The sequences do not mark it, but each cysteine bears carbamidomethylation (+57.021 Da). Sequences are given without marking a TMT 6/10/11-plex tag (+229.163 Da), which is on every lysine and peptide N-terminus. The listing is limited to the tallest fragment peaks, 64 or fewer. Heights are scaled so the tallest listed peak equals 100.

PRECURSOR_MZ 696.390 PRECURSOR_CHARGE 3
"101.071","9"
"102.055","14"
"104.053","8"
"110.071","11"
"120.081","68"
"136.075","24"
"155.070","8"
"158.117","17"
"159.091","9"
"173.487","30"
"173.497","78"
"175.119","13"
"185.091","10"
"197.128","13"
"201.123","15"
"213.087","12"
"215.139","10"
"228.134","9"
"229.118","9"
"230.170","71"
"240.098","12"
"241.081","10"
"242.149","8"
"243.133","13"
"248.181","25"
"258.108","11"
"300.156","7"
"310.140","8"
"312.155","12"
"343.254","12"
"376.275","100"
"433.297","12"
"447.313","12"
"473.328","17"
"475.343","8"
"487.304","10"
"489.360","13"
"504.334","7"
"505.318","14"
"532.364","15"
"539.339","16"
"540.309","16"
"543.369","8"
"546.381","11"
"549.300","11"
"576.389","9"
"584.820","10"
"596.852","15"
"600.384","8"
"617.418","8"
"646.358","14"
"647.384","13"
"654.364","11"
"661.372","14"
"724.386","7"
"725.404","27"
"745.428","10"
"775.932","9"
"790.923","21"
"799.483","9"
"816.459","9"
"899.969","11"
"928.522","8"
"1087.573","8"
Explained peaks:
101.07  Q immonium
102.06  E immonium
175.12  y1+
230.17  whole tag
343.25  b1+
487.30  y4+
600.38  y5+
646.36  b4+
745.43  b5+
799.48  y7+
816.46  b6+
928.52  y8+
Leading candidate: LSTDVAETLEQALQLAR (prob. 90%)
Mods: only the fixed ones
Monoisotopic mass: 2086.1473 Da
Bonds covered: 9 of 16

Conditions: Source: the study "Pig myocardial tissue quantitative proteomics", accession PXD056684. Species of origin: Sus scrofa domesticus. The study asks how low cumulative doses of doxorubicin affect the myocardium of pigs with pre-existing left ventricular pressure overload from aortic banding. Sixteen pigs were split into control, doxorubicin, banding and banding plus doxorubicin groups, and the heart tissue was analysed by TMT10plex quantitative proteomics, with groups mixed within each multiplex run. The sample: strain: Large White; material: myocardial tissue. Proteins were proteolysed with trypsin. Fragmentation by HCD; spectra measured on Orbitrap Fusion.